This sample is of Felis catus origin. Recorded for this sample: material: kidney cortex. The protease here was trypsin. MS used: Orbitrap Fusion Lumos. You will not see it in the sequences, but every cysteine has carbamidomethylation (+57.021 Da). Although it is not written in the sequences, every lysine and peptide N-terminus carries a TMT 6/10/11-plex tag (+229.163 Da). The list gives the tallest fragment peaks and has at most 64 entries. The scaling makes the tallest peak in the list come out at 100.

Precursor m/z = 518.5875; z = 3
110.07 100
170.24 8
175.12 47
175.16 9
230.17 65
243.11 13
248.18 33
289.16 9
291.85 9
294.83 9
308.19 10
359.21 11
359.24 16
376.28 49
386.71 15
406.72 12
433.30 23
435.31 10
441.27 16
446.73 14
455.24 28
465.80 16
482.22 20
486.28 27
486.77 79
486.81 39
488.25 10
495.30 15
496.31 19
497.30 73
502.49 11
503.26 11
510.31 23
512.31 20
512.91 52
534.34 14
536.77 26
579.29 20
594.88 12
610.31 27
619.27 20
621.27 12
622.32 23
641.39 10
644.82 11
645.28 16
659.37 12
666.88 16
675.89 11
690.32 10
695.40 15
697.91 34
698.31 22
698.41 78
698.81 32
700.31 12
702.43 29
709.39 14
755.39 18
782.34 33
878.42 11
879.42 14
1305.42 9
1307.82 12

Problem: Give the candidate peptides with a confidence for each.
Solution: QREEHYFCR [0.98]

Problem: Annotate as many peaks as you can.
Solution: 110.07 imm(H), 175.12 y1, 230.17 cleaved tag, 386.71 b4++, 446.73 b5-NH3++, 455.24 b5++, 482.22 y3, 497.30 b2-NH3, 512.91 precursor-NH3+++, 536.77 b6++, 610.31 b7++, 645.28 y4, 690.32 b8++, 755.39 b4-NH3, 782.34 y5

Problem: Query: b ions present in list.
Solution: b4, b5, b6, b7 and b8.

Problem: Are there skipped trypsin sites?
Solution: Yes, 1; the enzyme did not cut after R2.

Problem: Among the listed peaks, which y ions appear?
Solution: y1, y3, y4 and y5.